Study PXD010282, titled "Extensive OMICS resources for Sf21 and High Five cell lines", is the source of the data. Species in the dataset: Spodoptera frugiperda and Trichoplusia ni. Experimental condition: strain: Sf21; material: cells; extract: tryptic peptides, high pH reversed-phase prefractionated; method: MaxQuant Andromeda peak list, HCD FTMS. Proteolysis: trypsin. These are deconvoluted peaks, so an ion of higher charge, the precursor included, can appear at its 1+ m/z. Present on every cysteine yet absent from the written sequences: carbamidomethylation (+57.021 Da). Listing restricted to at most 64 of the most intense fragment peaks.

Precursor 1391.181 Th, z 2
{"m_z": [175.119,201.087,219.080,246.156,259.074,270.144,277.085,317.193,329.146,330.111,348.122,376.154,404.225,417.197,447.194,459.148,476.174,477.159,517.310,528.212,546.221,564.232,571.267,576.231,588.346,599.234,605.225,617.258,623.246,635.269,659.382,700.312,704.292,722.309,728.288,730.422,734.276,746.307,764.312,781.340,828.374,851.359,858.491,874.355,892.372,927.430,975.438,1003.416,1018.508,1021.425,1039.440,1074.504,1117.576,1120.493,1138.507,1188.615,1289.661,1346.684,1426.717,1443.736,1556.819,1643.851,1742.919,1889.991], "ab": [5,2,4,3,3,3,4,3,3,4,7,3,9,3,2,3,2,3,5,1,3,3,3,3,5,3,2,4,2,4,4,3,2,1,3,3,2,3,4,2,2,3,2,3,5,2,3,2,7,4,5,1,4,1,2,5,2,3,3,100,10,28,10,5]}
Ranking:
#1 STVEM(ox)AEQFVSLPGTAVCQAAALSAAR - very high, 99%
Monoisotopic mass: 2780.3473 Da
Intensity explained: 88%
Backbone bonds with an ion: 22 of 26
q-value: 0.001
Measured neutral mass: 2780.347 Da
Peak labels:
ion	m/z
y1+	175.119
internal-AE	201.087
internal-M(ox)A	219.080
y2+	246.156
internal-EM(ox)-H2O	259.074
b3-H2O+	270.144
internal-EM(ox)	277.085
y3+	317.193
internal-AEQ	329.146
internal-EM(ox)A-H2O	330.111
internal-EM(ox)A	348.122
internal-VEM(ox)	376.154
y4+	404.225
b4+	417.197
internal-VEM(ox)A	447.194
y5+	517.310
b5-H2O+	546.221
b5+	564.232
y6+	588.346
b6-H2O+	617.258
b6+	635.269
y7+	659.382
b7-CH4SO+	700.312
y8+	730.422
b7-H2O+	746.307
b7+	764.312
b8-CH4SO+	828.374
b8-H2O+	874.355
b8+	892.372
b9-CH4SO+	975.438
y10+	1018.508
b9-H2O+	1021.425
b9+	1039.440
b10-CH4SO+	1074.504
y11+	1117.576
b10-H2O+	1120.493
b10+	1138.507
y12+	1188.615
y13+	1289.661
y14+	1346.684
y15-NH3+	1426.717
y15+	1443.736
y16+	1556.819
y17+	1643.851
y18+	1742.919
y19+	1889.991